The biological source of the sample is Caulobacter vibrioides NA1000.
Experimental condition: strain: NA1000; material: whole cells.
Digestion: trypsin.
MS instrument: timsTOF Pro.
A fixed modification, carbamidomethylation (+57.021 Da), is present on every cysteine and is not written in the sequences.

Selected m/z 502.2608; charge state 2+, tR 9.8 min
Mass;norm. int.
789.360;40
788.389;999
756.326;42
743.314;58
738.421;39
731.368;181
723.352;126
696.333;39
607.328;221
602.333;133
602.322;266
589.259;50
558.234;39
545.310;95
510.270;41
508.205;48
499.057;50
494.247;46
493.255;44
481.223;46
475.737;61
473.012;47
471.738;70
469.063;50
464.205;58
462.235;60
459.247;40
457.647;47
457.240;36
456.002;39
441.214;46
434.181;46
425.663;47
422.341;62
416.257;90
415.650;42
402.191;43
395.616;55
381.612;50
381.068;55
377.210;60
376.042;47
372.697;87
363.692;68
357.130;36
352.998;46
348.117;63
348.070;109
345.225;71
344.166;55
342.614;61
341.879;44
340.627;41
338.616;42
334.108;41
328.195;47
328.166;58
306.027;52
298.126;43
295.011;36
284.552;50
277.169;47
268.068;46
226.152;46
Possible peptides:
#1 SKGEGEAAVR, 99%
PTMs: none
Chemical formula: C40H70N14O16
Error: -2.4 ppm
Explained intensity: 38%
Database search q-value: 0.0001
From protein: NADH-ubiquinone oxidoreductase subunit (CCNA_03718, A0A0H3CCA7)
Position in protein: 131-140
Neutral mass: 1002.507 Da
Matched peaks:
328.195 y3-NH3
345.225 y3
402.191 b4
416.257 y4
441.214 b5-H2O
493.255 precursor-H2O++
545.310 y5
602.322 y6
731.368 y7
788.389 y8